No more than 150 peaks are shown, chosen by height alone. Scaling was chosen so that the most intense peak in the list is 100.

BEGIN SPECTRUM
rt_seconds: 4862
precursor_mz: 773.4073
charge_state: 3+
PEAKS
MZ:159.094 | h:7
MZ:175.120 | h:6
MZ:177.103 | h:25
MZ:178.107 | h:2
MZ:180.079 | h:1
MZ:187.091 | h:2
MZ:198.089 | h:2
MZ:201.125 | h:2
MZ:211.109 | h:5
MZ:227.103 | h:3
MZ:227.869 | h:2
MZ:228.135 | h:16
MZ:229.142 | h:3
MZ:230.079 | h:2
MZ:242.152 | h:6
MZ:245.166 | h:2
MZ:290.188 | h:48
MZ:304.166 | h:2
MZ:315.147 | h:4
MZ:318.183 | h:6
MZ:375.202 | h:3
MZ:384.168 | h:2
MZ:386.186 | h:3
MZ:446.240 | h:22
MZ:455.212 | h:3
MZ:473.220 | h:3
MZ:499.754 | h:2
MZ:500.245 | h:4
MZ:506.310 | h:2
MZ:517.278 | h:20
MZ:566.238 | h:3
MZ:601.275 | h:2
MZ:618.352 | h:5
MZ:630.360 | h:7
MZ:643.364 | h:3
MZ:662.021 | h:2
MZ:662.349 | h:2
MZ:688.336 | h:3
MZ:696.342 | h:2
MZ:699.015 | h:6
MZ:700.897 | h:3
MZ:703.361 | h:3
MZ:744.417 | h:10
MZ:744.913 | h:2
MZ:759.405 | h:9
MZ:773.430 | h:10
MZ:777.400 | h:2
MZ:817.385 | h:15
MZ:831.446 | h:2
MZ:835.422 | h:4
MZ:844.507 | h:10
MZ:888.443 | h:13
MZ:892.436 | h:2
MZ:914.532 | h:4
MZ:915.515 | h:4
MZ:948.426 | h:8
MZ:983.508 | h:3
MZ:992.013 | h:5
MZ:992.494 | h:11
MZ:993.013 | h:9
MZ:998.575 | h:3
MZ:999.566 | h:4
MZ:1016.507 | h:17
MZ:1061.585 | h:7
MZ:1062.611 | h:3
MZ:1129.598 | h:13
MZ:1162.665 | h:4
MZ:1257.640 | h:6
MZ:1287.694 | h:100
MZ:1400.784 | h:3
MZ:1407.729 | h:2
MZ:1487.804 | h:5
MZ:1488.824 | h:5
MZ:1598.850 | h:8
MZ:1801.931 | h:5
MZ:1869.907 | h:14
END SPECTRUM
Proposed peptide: (+57.02)-FIQAWQSLPEFGITHFIAR
Confidence: medium, 70%
Neutral mass: 2317.200 Da
Annotated peaks:
1287.694 y11
290.188 a2
177.103 a1
446.240 b3
517.278 b4
992.494 y17-NH3^2+
744.417 y6
1598.850 y14-NH3
1061.585 y9
159.094 immonium W
318.183 b2
175.120 y1
242.152 int IQ
1257.640 b10
1487.804 y13
992.013 y17-H2O^2+
1801.931 y15
914.532 y8
500.245 b4-NH3
315.147 int WQ
643.364 y5
386.186 int QAW
700.897 y12^2+
1400.784 y12
473.220 int AWQS
227.103 int PE
703.361 b5
201.125 int SL
178.107 a1 13C
506.310 y4

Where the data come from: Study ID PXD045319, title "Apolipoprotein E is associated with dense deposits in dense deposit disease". The sample derives from Homo sapiens. FFPE kidney sections; glomeruli laser-microdissected, heat-extracted in Tris/zwittergent, reduced (TCEP), alkylated, trypsin/LysC digested; nanoLC C18 80-min gradient, DDA on Orbitrap Exploris 480 or Q Exactive HF. Sample conditions: material: laser-microdissected glomeruli (FFPE kidney biopsy); clinical group: C3 glomerulonephritis. Protease used: trypsin.